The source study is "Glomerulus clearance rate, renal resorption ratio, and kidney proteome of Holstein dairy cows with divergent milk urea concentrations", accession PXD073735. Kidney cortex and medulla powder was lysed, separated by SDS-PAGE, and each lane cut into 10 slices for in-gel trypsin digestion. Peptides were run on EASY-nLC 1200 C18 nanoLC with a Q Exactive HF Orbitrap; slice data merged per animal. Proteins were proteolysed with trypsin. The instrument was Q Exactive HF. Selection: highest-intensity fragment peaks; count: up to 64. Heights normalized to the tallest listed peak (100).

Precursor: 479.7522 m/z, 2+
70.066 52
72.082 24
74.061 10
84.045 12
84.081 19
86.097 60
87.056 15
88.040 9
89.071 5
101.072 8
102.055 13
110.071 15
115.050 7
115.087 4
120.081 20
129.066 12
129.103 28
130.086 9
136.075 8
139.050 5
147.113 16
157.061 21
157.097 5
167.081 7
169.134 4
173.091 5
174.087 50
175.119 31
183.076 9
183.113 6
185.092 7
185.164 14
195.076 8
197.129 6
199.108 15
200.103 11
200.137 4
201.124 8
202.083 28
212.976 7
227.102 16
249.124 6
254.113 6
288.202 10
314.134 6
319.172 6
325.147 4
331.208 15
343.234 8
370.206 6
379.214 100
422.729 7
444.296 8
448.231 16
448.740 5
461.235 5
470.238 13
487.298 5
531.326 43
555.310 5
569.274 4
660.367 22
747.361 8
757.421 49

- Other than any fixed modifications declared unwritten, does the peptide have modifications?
  Negative.

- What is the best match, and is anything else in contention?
    NSPESIGVR | confident

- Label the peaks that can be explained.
  175.119 -> y_1; 331.208 -> y_3; 444.296 -> y_4; 531.326 -> y_5; 660.367 -> y_6; 757.421 -> y_7; 379.214 -> y_7++; 422.729 -> y_8++; 202.083 -> b_2; 370.206 -> y_7-H2O++; 87.056 -> a_1; 174.087 -> a_2; 129.103 -> int GV-CO; 157.097 -> int GV; 167.081 -> int SP-H2O; 183.113 -> int SI-H2O; 185.092 -> int SP; 199.108 -> int PE-CO; 201.124 -> int SI; 227.102 -> int PE; 314.134 -> int SPE; 70.066 -> imm P; 72.082 -> imm V; 84.045 -> imm E-H2O; 86.097 -> imm L/I; 102.055 -> imm E

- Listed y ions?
  y1, y3, y4, y5, y6, y7 and y8.

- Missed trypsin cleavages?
  No site was missed.

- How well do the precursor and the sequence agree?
  The expected m/z is 479.7513, making the error +2.0 ppm.